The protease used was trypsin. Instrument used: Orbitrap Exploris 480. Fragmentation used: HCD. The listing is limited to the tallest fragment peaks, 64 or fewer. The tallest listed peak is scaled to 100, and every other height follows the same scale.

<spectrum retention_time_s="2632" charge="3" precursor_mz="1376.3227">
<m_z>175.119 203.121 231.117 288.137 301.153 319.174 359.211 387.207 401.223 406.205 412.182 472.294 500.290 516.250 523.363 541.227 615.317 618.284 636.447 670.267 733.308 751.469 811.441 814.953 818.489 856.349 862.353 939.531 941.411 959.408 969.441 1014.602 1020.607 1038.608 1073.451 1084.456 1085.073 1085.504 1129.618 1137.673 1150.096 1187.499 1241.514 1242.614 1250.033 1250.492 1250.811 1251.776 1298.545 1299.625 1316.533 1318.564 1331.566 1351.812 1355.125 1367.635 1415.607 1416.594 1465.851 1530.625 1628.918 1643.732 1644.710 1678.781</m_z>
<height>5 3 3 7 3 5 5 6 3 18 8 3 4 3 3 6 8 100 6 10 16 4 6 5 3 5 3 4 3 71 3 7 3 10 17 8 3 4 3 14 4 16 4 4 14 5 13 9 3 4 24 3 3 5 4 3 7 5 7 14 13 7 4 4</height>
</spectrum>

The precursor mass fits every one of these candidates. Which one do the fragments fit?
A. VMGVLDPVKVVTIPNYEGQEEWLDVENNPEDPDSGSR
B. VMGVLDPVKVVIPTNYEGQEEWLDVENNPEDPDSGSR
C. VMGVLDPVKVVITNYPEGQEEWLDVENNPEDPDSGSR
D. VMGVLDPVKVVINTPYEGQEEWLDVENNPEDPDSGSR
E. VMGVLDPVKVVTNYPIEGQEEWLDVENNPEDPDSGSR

Best fit: C

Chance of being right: 0.99
Peaks accounted for: 175.119 -> y1; 203.121 -> a2; 231.117 -> b2; 288.137 -> b3; 319.174 -> y3; 359.211 -> a4; 387.207 -> b4; 401.223 -> MGVL internal; 406.205 -> y4; 412.182 -> PEGQ internal; 472.294 -> a5; 500.290 -> b5; 523.363 -> PVKVV internal; 541.227 -> PEGQE internal; 615.317 -> b6; 618.284 -> y6; 636.447 -> PVKVVI internal; 670.267 -> PEGQEE internal; 733.308 -> y7; 811.441 -> b8; 814.953 -> b15(2+); 862.353 -> y8; 939.531 -> b9; 941.411 -> y9-H2O; 959.408 -> y9; 1020.607 -> b10-H2O; 1038.608 -> b10; 1073.451 -> y10; 1085.073 -> b20(2+); 1137.673 -> b11; 1187.499 -> y11; 1241.514 -> y22-NH3(2+); 1242.614 -> b22(2+); 1250.033 -> y22(2+); 1298.545 -> y12-H2O; 1299.625 -> y35(3+); 1316.533 -> y12; 1331.566 -> y23(2+); 1351.812 -> b13; 1415.607 -> y13; 1465.851 -> b14; 1530.625 -> y14; 1628.918 -> b15; 1643.732 -> y15